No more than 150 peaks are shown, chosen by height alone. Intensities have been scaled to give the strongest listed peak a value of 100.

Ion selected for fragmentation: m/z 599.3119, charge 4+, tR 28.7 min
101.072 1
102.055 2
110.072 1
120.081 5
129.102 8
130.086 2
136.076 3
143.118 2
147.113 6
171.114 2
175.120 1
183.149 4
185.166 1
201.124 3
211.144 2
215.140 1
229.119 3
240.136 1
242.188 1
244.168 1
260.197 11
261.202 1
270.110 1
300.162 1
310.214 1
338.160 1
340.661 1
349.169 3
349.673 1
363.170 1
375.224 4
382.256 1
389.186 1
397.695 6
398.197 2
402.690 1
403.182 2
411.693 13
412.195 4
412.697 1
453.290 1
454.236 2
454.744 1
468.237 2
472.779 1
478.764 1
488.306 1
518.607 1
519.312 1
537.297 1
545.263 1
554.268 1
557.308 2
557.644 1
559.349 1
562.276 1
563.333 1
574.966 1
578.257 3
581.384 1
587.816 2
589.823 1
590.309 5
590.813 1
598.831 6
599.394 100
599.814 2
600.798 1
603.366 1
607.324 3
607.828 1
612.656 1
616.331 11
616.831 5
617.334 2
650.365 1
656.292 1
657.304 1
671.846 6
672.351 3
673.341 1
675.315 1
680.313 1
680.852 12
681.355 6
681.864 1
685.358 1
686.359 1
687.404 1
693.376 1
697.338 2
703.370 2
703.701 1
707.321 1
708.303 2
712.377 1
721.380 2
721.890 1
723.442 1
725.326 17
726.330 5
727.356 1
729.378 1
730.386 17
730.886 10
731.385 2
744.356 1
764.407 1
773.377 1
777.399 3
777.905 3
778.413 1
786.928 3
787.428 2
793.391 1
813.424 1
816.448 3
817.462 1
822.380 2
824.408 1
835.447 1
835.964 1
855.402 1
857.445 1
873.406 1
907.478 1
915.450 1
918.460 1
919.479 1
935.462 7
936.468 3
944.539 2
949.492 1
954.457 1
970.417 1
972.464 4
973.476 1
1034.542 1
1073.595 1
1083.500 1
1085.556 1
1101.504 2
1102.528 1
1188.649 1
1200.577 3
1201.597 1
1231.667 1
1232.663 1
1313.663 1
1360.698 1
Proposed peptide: GNKYDFPIVEGTEKEQAIDIK
Confidence: confident
PTMs: none; Elemental formula: C107H168N26O36; Precursor mass error: +2.9 ppm; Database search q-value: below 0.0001; Protein: Citrate synthase (Celly_2176, F0RF22); Position in protein: 11-31; Precursor neutral mass: 2393.218 Da; Order taken from the database: G1-D5
Ion assignments:
- b6, 725.326
- y13^2, 730.386
- b7^2, 411.693
- y12^2, 680.852
- y2, 260.197
- y11^2, 616.331
- y13^2 isotope, 730.886
- y1-H2O, 129.102
- b8, 935.462
- y12^2 isotope, 681.355
- y12-H2O^2, 671.846
- y1, 147.113
- immonium F, 120.081
- y11^2 isotope, 616.831
- b6 isotope, 726.330
- b7^2 isotope, 412.195
- y3, 375.224
- internal PI-CO, 183.149
- y7, 816.448
- internal VE, 229.119
- y12-H2O^2 isotope, 672.351
- internal VE-CO, 201.124
- b5, 578.257
- y11-H2O^2, 607.324
- b8 isotope, 936.468
- y14^2, 786.928
- immonium Y, 136.076
- b7-NH3^2, 403.182
- y13^2 2nd isotope, 731.385
- y8, 944.539
- y12^3, 454.236
- internal PI, 211.144
- y15^3, 557.308
- y1-NH3, 130.086
- immonium E, 102.055
- y14^2 isotope, 787.428
- y13-H2O^2, 721.380
- b6-NH3, 708.303
- b7, 822.380
- y11^2 2nd isotope, 617.334
- b8^2, 468.237
- y10^2, 587.816
- y6, 687.404
- y5, 559.349
- y15^2, 835.447
- y4, 488.306
- y8^2, 472.779
- b7-H2O^2, 402.690
- y2 isotope, 261.202
- b6^2, 363.170
- y11-H2O^2 isotope, 607.828
- y15^3 isotope, 557.644
- y9, 1073.595
- y2-H2O, 242.188
- b9, 1034.542
- y12, 1360.698
- b6-H2O, 707.321
- b7^2 2nd isotope, 412.697
- y9^2, 537.297
- immonium Q, 101.072
- internal PIV, 310.214

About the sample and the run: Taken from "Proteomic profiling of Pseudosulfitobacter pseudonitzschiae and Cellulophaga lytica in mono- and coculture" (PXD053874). The study's record names Cellulophaga lytica and Pseudosulfitobacter pseudonitzschiae. Recorded for this sample: material: cells from agar colonies; medium: RMAR agar (1.2% agar). Cleaved with trypsin. Fragmentation: HCD; instrument: Orbitrap Exploris 480.